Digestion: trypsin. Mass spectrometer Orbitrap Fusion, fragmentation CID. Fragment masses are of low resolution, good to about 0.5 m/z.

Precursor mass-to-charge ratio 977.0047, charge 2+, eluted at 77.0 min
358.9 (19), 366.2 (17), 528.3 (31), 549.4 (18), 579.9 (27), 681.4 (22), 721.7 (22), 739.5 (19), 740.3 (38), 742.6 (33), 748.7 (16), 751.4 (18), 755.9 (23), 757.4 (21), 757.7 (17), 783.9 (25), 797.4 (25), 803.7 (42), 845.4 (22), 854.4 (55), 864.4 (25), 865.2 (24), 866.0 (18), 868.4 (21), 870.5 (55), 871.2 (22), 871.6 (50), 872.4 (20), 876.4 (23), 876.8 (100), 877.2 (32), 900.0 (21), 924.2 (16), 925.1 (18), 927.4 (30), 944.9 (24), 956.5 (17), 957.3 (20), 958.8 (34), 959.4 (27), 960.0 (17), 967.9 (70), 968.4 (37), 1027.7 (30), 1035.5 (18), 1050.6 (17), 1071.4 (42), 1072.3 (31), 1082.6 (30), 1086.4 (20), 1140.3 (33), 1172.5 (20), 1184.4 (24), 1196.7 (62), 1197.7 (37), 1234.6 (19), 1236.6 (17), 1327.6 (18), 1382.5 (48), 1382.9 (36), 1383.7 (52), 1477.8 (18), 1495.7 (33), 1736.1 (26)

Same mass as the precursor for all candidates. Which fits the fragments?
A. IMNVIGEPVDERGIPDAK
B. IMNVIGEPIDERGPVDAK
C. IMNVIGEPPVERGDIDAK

B. How many b and y ions does each candidate match? 10 for A, 13 for B and 10 for C.

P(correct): 99%
Ions assigned: 967.9 -> parent-18^2, 1196.7 -> y11, 854.4 -> b8, 1382.5 -> y13, 740.3 -> b7-17, 1197.7 -> y11 M+1, 1495.7 -> y14, 742.6 -> y7, 1082.6 -> b10, 1736.1 -> b16, 757.4 -> b7, 739.5 -> b7-18, 1477.8 -> y14-18, 748.7 -> y14^2